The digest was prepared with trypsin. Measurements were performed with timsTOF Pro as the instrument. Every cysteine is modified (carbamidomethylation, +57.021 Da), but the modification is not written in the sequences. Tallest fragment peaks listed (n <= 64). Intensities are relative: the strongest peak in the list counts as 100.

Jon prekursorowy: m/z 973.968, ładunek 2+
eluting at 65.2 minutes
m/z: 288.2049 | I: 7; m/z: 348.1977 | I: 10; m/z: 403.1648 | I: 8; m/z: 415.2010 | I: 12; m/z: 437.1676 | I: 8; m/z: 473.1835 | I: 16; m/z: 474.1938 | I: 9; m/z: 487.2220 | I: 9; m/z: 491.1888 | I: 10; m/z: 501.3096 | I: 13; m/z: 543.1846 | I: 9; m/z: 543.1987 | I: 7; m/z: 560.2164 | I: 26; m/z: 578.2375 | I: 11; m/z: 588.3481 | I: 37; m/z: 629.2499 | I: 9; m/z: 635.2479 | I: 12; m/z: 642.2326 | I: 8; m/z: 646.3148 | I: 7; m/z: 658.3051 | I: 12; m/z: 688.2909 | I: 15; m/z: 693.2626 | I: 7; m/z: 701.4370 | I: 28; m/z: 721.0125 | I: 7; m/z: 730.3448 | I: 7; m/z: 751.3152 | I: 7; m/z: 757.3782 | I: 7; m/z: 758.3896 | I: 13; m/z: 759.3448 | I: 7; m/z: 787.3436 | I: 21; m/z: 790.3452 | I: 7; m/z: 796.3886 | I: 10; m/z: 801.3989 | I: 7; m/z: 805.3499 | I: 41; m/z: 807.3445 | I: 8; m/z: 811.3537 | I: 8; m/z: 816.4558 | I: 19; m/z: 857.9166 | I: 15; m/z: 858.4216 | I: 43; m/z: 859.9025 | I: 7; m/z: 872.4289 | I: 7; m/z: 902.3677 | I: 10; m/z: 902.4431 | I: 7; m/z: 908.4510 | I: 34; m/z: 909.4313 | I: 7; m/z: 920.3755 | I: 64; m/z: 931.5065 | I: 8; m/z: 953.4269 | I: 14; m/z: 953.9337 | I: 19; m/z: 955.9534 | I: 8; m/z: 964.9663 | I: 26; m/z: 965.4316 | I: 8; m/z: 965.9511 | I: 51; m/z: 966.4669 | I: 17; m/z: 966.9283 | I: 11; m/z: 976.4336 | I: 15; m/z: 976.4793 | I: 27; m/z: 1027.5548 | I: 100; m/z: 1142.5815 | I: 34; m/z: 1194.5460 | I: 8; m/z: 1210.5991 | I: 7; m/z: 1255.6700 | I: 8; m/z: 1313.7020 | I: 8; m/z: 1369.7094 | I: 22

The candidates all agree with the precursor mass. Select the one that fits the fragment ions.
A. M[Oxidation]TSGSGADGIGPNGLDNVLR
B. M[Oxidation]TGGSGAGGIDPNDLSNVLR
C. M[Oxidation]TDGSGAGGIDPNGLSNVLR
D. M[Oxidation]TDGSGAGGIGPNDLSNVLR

Answer: B (M[Oxidation]TGGSGAGGIDPNDLSNVLR).

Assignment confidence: firm
Ions assigned:
288.2049 y(2)
501.3096 y(4)
560.2164 b(7)-H2O
588.3481 y(5)
635.2479 b(8)
701.4370 y(6)
787.3436 b(10)-H2O
805.3499 b(10)
816.4558 y(7)
902.3677 b(11)-H2O
920.3755 b(11)
964.9663 precursor-H2O++
1027.5548 y(9)
1142.5815 y(10)
1255.6700 y(11)
1369.7094 y(13)